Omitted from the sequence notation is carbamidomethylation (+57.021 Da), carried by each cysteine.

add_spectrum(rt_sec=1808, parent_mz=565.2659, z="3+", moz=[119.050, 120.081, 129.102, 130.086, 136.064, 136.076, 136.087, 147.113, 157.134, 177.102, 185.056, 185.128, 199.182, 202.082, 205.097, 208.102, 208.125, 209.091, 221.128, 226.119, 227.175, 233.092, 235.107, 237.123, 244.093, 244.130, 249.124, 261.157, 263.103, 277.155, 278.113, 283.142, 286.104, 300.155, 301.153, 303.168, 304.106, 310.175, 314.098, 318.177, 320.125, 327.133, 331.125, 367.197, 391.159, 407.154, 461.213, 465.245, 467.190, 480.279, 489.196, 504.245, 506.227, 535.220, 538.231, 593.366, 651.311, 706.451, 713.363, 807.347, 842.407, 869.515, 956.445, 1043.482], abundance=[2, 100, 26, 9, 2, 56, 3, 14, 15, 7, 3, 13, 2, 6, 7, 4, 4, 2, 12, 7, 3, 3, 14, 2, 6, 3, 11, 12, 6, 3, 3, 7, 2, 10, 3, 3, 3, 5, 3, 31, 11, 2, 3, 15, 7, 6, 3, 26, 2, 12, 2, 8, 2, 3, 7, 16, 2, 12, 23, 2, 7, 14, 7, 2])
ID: IADFGFSNEFTFGNK (0.99)
Elemental formula: C79H108N18O24
Monoisotopic mass: 1692.7784 Da
Share of listed intensity explained: 65%
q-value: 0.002
Source protein: Serine/threonine-protein kinase MARK2 (MARK2, Q7KZI7)
Organism: Homo sapiens
Assigned peaks: 147.113 (y1) | 261.157 (y2) | 318.177 (y3) | 465.245 (y4) | 713.363 (y6) | 842.407 (y7) | 956.445 (y8) | 1043.482 (y9) | 185.128 (b2) | 300.155 (b3) | 504.245 (b5) | 651.311 (b6) | 129.102 (y1-H2O) | 130.086 (y1-NH3) | 244.130 (y2-NH3) | 301.153 (y3-NH3) | 157.134 (a2) | 177.102 (internal FG-CO) | 202.082 (internal SN) | 205.097 (internal FG) | 221.128 (internal FT-CO) | 235.107 (internal FS) | 244.093 (internal NE) | 249.124 (internal FT) | 263.103 (internal DF) | 320.125 (internal DFG) | 331.125 (internal SNE) | 391.159 (internal NEF) | 467.190 (internal DFGF) | 120.081 (immonium F)

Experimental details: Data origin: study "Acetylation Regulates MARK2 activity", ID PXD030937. The sample was obtained from Homo sapiens. MARK2-KR immunoprecipitated from transfected 293A cells, SDS-PAGE, band excised, reduced, alkylated, in-gel trypsin digested, C18 desalted; Easy nLC 1200, PepMap C18 25 cm, 60 min gradient, Q Exactive HF DDA top15 HCD; Proteome Discoverer search with phospho and acetyl variable modifications. Sample details: strain: 293A; material: immunopurified MARK2 gel band from transfected cells; genotype: MARK2-K82R (kinase inactive) overexpression. Proteins were digested with trypsin. Instrument and fragmentation method: Q Exactive HF, HCD.